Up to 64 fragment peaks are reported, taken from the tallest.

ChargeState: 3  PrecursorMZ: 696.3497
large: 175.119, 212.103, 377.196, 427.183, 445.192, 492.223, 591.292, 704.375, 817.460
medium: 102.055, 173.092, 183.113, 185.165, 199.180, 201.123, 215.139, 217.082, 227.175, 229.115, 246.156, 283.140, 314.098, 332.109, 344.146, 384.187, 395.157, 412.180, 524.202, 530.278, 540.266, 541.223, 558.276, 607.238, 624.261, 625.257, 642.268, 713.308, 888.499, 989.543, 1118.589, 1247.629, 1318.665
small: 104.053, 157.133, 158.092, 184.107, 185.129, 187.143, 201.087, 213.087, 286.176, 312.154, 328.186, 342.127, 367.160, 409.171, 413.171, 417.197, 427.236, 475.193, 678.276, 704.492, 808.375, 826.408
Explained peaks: 102.055 is imm E; 104.053 is imm M; 157.133 is int. AL-28; 158.092 is y1-17; 173.092 is int. TA; 175.119 is y1; 184.107 is int. PN-28; 185.129 is int. AL; 187.143 is int. TL-28; 199.180 is int. LL-28; 201.087 is int. AE; 201.123 is a2; 212.103 is int. PN; 215.139 is int. TL; 217.082 is int. DT; 227.175 is int. LL; 229.115 is b2; 246.156 is y2; 283.140 is int. PNA; 286.176 is int. TAL; 314.098 is int. DDT-18; 328.186 is int. LVD; 332.109 is int. DDT; 344.146 is b3; 377.196 is y3; 412.180 is int. PNAE; 417.197 is a4; 427.183 is b4-18; 445.192 is b4; 475.193 is y4-17; 492.223 is y4; 530.278 is a5; 540.266 is b5-18; 541.223 is int. PNAEE; 558.276 is b5; 591.292 is y5; 642.268 is int. PNAEET; 704.375 is y6; 817.460 is y7; 888.499 is y8; 989.543 is y9; 1118.589 is y10; 1247.629 is y11; 1318.665 is y12
Putative IDs:
1. IDDTLPNAEETALLVDMAR: high, 99%
Formula: C88H147N23O33S | Theoretical neutral mass: 2086.0252 Da | Backbone bonds with an ion: 16 of 18 | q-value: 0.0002 | Species: Caulobacter vibrioides | Peptide ends: one end was not made by the enzyme | Residues the ladder does not order: I1-D2, P6-N7

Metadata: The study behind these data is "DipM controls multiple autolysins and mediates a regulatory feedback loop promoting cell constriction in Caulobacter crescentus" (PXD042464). Sample organism: Caulobacter vibrioides. Conditions of this sample: strain: NA1000 derivative; material: cells; extract: anti-FLAG co-immunoprecipitation after formaldehyde crosslinking. Proteins were cut into peptides with trypsin. Acquisition: HCD on Q Exactive Plus.